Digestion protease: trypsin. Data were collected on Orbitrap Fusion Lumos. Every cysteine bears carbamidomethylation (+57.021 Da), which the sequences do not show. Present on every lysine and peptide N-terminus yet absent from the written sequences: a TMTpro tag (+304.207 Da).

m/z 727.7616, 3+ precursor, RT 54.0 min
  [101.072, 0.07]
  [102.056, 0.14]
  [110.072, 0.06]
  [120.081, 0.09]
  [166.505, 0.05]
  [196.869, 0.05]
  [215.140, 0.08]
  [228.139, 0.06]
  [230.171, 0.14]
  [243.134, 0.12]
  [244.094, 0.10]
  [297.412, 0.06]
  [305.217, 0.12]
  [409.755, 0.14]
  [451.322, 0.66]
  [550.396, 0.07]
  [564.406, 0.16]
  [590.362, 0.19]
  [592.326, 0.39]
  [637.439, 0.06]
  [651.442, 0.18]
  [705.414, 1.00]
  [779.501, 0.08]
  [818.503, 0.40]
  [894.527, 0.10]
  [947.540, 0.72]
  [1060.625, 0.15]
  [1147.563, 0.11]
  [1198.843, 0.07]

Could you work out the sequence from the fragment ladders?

The precursor at m/z 727.7616 with charge 3+ has a neutral mass of 2180.263 Da.

Reading the y ions from the C-terminus, with water plus a proton (19.018) as the start:
y1 451.322: +432.304 = K(+304.21)
y2 564.406: +113.084 = L/I
y3 651.442: +87.036 = S
y4 779.501: +128.059 = Q
y5 894.527: +115.026 = D
Gap from the last y ion to MH+: 1286.74 = a stretch of undetermined residues

b-ion series, N-terminus onward, starting at 1.007 (a proton):
b? 592.326: +591.319 = a gap that could be T + W, after taking off the terminal +304.21
b? 705.414: +113.088 = L/I
b? 818.503: +113.089 = L/I
b? 947.540: +129.037 = E
b? 1060.625: +113.085 = L/I

Between the cleavages of b 1060.625 and y 894.527, by the precursor mass: 227.13 = a gap that could be A + R, or L/I + N, or Q + V

Result: {591.319}LLEL{227.13}DQSLK, incomplete where a mass is shown. Leu and Ile weigh the same, so both are written L.

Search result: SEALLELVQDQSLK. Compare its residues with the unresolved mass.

591.319: [+304.2071]-SEA, 591.319 by calculation
227.13: VQ, 227.127 by calculation
Peptide mass: 2180.255 Da (calculated).

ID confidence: firm, 99%
Peak identities: {"101.072": "imm Q", "102.056": "imm E", "215.140": "internal LE-CO", "243.134": "internal LE", "244.094": "internal QD", "305.217": "cleaved tag", "451.322": "y_1", "564.406": "y_2", "592.326": "b_3", "651.442": "y_3", "705.414": "b_4", "779.501": "y_4", "818.503": "b_5", "894.527": "y_5", "947.540": "b_6", "1060.625": "b_7"}